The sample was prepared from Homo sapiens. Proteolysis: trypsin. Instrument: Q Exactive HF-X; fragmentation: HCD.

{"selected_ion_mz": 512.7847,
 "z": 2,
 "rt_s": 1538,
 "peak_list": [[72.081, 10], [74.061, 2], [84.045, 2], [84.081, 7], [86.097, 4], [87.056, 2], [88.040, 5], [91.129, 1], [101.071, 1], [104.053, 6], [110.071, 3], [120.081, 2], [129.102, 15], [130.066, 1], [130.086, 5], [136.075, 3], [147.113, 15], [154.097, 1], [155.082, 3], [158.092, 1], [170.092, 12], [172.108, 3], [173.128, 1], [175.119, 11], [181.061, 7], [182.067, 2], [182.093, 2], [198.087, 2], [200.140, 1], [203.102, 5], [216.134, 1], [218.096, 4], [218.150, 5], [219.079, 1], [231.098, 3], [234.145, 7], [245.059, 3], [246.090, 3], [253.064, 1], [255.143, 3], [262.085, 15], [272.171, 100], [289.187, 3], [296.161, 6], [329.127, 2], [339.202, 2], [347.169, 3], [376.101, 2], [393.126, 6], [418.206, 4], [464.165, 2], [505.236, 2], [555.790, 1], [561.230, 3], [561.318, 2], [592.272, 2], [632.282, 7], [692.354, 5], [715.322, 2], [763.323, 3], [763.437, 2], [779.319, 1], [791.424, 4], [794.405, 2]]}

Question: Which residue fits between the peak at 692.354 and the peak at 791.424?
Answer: The match is valine (V): gap 99.070, residue mass 99.068.

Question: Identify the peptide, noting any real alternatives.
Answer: RQLYMVSK 98%

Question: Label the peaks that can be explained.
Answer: 72.081 is Imm-V; 84.045 is Imm-Q-NH3; 84.081 is Imm-K-NH3; 86.097 is Imm-L/I; 101.071 is Imm-Q; 104.053 is Imm-M; 129.102 is y1-H2O; 130.086 is y1-NH3; 136.075 is Imm-Y; 147.113 is y1; 216.134 is y2-H2O; 234.145 is y2; 561.318 is b4; 692.354 is b5; 791.424 is b6
Likely also present: NM(+15.99)MAACDPR, charge 2, m/z 512.70; its peaks: 175.119 is y1; 262.085 is b2; 272.171 is y2; 393.126 is b3; 464.165 is b4; 632.282 is y6; 763.323 is y7